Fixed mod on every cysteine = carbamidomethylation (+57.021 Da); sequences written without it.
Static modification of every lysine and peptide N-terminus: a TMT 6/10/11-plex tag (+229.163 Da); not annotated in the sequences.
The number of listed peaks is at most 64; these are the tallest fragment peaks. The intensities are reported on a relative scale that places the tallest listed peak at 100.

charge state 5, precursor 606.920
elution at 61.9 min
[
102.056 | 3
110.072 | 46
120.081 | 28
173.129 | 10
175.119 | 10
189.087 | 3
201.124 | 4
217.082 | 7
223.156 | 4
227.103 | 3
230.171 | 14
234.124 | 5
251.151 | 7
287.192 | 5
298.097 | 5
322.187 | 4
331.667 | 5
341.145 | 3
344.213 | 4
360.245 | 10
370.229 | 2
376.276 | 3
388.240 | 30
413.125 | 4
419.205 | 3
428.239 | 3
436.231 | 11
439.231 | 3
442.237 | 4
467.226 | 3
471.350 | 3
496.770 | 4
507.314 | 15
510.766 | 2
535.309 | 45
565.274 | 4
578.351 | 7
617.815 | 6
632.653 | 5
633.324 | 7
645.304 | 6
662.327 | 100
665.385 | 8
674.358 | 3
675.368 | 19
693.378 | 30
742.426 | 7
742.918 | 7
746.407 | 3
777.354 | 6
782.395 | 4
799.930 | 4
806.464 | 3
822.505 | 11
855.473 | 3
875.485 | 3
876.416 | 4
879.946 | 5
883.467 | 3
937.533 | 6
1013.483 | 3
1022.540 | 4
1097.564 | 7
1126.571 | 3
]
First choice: GTFASLSELHCDKLHVDPENFR
Estimated probability: 99%
Modified residues: only the fixed ones; Theoretical neutral mass: 3029.5435 Da; Intensity explained: 84%; Cleavages seen: 18 of 21; Order taken from the database: A4-S5, S7-E8, D12-K13
Peak identities: 102.056 is Imm-E | 110.072 is Imm-H | 120.081 is Imm-F | 173.129 is int(SL-28) | 175.119 is y1 | 189.087 is int(SE-28) | 201.124 is int(SL) | 217.082 is int(SE) | 223.156 is int(LH-28) | 227.103 is int(PE) | 230.171 is whole tag | 251.151 is int(LH) | 287.192 is b1 | 298.097 is int(HC) | 322.187 is y2 | 331.667 is y5^2 | 341.145 is int(PEN) | 360.245 is a2 | 370.229 is b2-18 | 388.240 is b2 | 413.125 is int(HCD) | 419.205 is y3-17 | 436.231 is y3 | 467.226 is int(SELH) | 471.350 is int(KL) | 507.314 is a3 | 535.309 is b3 | 565.274 is y4 | 632.653 is y13^3 | 633.324 is int(CDK) | 645.304 is y5-17 | 662.327 is y5 | 665.385 is a5 | 675.368 is b5-18 | 693.378 is b5 | 746.407 is int(CDKL) | 777.354 is y6 | 799.930 is y11^2 | 806.464 is b6 | 875.485 is b7-18 | 876.416 is y7 | 879.946 is y12^2 | 1013.483 is y8 | 1022.540 is b8 | 1126.571 is y9

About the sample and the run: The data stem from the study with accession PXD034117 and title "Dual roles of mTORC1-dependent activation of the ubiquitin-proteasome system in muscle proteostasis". The sample was prepared from Mus musculus. Recorded for this sample: material: skeletal muscle. Cleaved with trypsin. MS used: Q Exactive HF.